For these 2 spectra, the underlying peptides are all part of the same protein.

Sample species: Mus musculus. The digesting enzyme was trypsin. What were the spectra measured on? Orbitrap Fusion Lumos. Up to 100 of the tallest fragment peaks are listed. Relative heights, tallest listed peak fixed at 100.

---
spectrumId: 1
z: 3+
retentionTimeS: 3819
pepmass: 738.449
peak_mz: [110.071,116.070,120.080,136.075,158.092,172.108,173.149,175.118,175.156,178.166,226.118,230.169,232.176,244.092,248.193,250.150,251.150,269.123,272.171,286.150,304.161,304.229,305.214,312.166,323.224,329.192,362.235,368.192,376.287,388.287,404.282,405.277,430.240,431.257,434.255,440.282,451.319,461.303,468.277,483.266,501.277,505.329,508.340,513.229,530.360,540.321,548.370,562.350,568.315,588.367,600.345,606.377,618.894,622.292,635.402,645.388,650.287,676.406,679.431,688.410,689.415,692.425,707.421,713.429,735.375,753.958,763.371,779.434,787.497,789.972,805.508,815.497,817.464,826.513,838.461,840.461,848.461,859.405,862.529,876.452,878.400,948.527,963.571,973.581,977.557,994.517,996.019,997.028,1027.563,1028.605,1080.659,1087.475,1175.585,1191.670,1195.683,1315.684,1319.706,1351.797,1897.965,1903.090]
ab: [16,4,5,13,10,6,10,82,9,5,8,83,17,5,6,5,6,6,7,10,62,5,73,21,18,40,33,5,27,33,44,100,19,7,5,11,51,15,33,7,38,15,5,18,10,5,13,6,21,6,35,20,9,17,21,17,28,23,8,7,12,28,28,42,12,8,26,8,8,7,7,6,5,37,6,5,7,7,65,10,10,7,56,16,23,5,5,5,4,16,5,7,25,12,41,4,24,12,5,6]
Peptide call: (+304.21)-VTTTPK(+304.21)N(+0.98)GLGPSK(+304.21) (probable, 95%)
Assignments:
305.214	cleaved tag
862.529	y6
451.319	y1
404.282	b1
692.425	y4
707.421	b4
376.287	a1
676.406	b7++
977.557	y7
635.402	y3
606.377	b3
645.388	int(PK(+304.21)N(+0.98))
505.329	b2
689.415	b4-H2O
1351.797	b7
618.894	b6++
753.958	y9++
787.497	y5-H2O
679.431	a4
805.508	y5
789.972	b10++
588.367	b3-H2O
815.497	int(PK(+304.21)N(+0.98)GL)

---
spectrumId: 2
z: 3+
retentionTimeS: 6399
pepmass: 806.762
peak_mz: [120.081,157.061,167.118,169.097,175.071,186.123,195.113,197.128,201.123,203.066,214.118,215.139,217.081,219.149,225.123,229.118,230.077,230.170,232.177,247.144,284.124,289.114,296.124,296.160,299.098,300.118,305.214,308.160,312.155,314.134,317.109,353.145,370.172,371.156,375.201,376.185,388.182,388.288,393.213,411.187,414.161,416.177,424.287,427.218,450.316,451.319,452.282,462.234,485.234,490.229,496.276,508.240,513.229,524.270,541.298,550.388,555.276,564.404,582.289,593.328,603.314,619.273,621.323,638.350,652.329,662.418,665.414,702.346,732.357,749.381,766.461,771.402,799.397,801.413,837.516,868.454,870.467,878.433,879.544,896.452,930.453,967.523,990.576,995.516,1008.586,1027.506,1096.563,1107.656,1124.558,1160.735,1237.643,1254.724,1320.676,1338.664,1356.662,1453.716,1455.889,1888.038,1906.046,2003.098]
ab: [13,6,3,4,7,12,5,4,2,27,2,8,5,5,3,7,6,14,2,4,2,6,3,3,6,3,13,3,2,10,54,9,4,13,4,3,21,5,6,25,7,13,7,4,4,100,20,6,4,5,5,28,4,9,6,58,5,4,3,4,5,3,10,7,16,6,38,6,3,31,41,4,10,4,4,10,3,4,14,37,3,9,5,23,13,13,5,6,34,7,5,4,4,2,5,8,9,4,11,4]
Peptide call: SDNVPPPTDLQFVELTDVK(+304.21) (confident, 99%)
Assignments:
451.319	y1
550.388	y2
317.109	b3
766.461	y4
665.414	y3
508.240	int(PPPTD)
203.066	b2
411.187	int(PPTD)
388.182	a4
652.329	int(PPTDLQ)
879.544	y5
416.177	b4
120.081	Imm-F
1008.586	y6
305.214	cleaved tag
186.123	int(NV-CO)
1906.046	y14
621.323	int(PPPTDL)
314.134	int(PTD)
524.270	int(PPTDL)
215.139	int(LT)
175.071	a2
229.118	int(DL)
289.114	a3
702.346	int(PTDLQF)
299.098	b3-H2O
230.077	int(DN)
393.213	int(PPPT)
1107.656	y7
219.149	int(FV-CO)
555.276	int(PTDLQ)
990.576	y6-H2O
217.081	int(TD)
195.113	int(PP)
485.234	a5
2003.098	y15
247.144	int(FV)
513.229	b5
375.201	int(QFV)
197.128	int(VP)
1888.038	y14-H2O
1254.724	y8
427.218	int(PTDL)
376.185	int(FVE)
167.118	int(PP-CO)
296.160	int(PPT)
296.124	int(PTD-H2O)
214.118	int(NV)
201.123	int(DL-CO)

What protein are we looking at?
Fibronectin (Fn1, P11276).